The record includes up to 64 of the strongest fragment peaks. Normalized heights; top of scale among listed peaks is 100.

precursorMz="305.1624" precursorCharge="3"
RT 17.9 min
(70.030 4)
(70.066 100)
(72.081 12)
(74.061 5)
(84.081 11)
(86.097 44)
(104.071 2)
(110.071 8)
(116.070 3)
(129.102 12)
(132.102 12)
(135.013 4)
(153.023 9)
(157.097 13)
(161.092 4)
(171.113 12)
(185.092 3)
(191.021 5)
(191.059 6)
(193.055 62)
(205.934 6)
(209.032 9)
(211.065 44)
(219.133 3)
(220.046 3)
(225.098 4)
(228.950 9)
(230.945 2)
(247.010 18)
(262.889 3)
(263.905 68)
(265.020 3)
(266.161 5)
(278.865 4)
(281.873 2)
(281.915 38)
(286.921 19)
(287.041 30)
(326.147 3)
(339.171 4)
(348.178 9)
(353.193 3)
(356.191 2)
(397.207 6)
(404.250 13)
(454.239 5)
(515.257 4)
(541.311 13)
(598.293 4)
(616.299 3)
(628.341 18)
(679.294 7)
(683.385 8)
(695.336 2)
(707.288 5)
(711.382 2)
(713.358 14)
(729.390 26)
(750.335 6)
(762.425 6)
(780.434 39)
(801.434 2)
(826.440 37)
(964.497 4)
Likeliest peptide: SPTSHKGSL 99%
Mods: none
Monoisotopic mass: 912.4665 Da
Error: -1.2 ppm
Protein: E3 ubiquitin-protein ligase HERC2 (HERC2, O95714)
Residues: 414-422
Taxon: Homo sapiens
Observed mass: 912.465 Da
Ions assigned: P immonium 70.066 | L/I immonium 86.097 | y_8 826.440 | y_7 729.390 | y_6 628.341 | y_4 404.250 | y_5 541.311 | a_2 157.097 | y_1 132.102 | K-NH3 immonium 84.081 | b_7++ 348.178 | H immonium 110.071 | int TSHK 454.239 | T immonium 74.061 | b_7-H2O++ 339.171 | b_2 185.092 | y_2 219.133 | int SHK 353.193 | int TSH 326.147 | y_7-H2O 711.382 | y_7-H2O++ 356.191

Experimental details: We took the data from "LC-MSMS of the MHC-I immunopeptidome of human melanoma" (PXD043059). The sample under study is from Homo sapiens. Conditions of this sample: extract: MHC class I immunoprecipitated peptides. There was no protease digestion in this experiment. Spectra from orbitrap.